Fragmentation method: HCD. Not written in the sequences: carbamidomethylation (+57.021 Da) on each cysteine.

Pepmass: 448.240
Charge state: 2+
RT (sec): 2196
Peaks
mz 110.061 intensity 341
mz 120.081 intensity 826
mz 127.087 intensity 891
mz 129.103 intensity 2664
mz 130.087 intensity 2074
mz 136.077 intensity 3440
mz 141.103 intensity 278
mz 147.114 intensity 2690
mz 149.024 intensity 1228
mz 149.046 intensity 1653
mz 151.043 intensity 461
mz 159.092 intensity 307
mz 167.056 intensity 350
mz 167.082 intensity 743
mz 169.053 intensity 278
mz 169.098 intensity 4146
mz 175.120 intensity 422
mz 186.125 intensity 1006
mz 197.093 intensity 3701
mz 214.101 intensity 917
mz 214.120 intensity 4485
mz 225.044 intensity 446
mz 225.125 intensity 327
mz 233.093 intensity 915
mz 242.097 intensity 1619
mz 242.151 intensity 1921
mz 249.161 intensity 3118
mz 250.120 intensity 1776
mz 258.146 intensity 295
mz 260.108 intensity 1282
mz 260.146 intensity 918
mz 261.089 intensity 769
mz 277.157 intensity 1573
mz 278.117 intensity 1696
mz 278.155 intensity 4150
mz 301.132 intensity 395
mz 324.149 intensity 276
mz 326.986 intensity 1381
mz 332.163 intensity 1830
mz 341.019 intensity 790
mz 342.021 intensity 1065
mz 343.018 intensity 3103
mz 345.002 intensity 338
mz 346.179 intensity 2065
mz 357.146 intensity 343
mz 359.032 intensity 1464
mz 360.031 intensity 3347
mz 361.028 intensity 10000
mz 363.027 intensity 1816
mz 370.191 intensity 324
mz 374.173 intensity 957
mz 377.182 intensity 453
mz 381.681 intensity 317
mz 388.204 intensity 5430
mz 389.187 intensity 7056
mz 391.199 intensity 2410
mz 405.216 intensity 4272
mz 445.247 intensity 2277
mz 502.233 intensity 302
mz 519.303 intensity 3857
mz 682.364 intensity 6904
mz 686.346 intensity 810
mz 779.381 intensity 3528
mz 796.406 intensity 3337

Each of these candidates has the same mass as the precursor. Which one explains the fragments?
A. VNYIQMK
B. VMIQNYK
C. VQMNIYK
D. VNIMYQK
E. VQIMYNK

Which one? A, VNYIQMK. Count of matched b and y ions: 7 for A, 2 for B, 2 for C, 4 for D and 2 for E.

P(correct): 99%
What each peak is: 147.114 [y1+], 278.155 [y2+], 519.303 [y4+], 682.364 [y5+], 796.406 [y6+], 214.120 [b2+], 377.182 [b3+], 129.103 [y1-H2O+], 130.087 [y1-NH3+], 260.146 [y2-H2O+], 388.204 [y3-H2O+], 389.187 [y3-NH3+], 779.381 [y6-NH3+], 197.093 [b2-NH3+], 186.125 [a2+], 391.199 [NYI internal], 405.216 [YIQ internal], 136.077 [immonium Y]